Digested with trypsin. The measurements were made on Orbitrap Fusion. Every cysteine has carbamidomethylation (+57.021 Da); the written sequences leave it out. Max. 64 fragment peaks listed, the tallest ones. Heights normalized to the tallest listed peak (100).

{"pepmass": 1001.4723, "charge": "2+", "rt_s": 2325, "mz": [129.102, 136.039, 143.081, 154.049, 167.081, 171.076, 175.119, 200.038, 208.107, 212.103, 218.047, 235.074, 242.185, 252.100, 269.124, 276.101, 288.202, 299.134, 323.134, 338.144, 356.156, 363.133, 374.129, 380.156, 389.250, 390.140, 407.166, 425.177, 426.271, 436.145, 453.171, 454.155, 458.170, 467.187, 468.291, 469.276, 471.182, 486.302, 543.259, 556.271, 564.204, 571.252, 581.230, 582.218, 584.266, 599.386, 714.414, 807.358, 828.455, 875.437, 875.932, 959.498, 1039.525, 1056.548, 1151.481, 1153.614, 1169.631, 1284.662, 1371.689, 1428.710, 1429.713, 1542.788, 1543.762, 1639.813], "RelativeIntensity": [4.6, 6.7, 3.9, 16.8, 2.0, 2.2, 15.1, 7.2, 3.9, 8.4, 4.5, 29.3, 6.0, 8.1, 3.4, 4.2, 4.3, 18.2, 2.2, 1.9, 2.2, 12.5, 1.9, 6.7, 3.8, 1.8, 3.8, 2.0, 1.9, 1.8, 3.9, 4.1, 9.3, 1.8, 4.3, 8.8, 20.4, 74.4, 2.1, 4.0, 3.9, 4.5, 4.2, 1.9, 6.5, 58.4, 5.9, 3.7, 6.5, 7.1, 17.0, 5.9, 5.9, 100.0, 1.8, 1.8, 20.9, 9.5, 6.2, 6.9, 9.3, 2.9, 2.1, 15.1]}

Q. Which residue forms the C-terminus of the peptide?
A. It is arginine (R).

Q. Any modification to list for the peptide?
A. Yes. Reportable: oxidation on M2.

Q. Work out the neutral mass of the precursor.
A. Subtract 1.00728 from the m/z and multiply the result by 2: 2000.930 Da.

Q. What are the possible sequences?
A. SM(ox)QPNGSDLPMNDIPTLR
Est. probability: 0.99

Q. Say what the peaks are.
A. {"175.119": "y(1) +R", "288.202": "y(2) +L", "389.250": "y(3) +T", "486.302": "y(4) +P", "599.386": "y(5) +I", "714.414": "y(6) +D", "828.455": "y(7) +N", "959.498": "y(8) +M", "1056.548": "y(9) +P", "1169.631": "y(10) +L", "1284.662": "y(11) +D", "1371.689": "y(12) +S", "1428.710": "y(13) +G", "1639.813": "y(15) +PN", "235.074": "b(2) +SM(ox)", "363.133": "b(3) +Q", "468.291": "y(4)-H2O", "469.276": "y(4)-NH3", "1039.525": "y(9)-NH3", "875.437": "y(16)-H2O++", "875.932": "y(16)-NH3++", "171.076": "b(2)-CH4SO", "299.134": "b(3)-CH4SO", "212.103": "int(PN)", "269.124": "int(PNG)", "276.101": "int(M(ox)Q)", "356.156": "int(PNGS)", "374.129": "int(NGSD)", "458.170": "int(PMND)", "471.182": "int(PNGSD)", "571.252": "int(PMNDI)", "584.266": "int(PNGSDL)", "1429.713": "y(13) iso1"}

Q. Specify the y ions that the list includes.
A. y1, y2, y3, y4, y5, y6, y7, y8, y9, y10, y11, y12, y13 and y15.